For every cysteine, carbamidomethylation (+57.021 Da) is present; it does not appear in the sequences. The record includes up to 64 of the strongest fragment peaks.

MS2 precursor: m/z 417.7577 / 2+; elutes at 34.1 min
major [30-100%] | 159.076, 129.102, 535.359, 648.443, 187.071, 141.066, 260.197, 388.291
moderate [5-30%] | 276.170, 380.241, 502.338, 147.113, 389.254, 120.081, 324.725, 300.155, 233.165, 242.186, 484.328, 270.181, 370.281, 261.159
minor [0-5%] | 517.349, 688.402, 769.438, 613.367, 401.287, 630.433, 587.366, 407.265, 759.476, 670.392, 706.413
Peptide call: GELFKLK [firm, 99%]
Modified residues: none
Elemental formula: C40H67N9O10
Monoisotopic mass: 833.5011 Da
Precursor error: -0.3 ppm
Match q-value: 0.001
Ions assigned: 159.076 is a2, 129.102 is y1-H2O, 535.359 is y4, 648.443 is y5, 187.071 is b2, 260.197 is y2, 388.291 is y3, 276.170 is FK internal, 380.241 is y6-H2O++, 502.338 is LFKL internal, 147.113 is y1, 389.254 is LFK internal, 120.081 is imm F, 324.725 is y5++, 300.155 is b3, 233.165 is LF-CO internal, 242.186 is y2-H2O, 370.281 is y3-H2O, 261.159 is LF internal, 517.349 is y4-H2O, 688.402 is b6, 759.476 is y6-H2O, 670.392 is b6-H2O

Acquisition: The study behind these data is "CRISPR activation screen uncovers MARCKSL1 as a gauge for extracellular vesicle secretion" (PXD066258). The sample under study is from Homo sapiens. The study asks how cells balance plasma membrane budding and late endosome fusion in extracellular vesicle release, following up a CRISPRa screen that identified MARCKSL1 as a regulator of CD63 surface display. These runs are gel bands from TurboID proximity biotinylation pull-downs used to find MARCKSL1 interaction partners in human cells. TurboID streptavidin pull-down gel bands; reduction, alkylation, in-gel trypsin digestion. Digestion of the proteins employed trypsin. Fragmentation: HCD.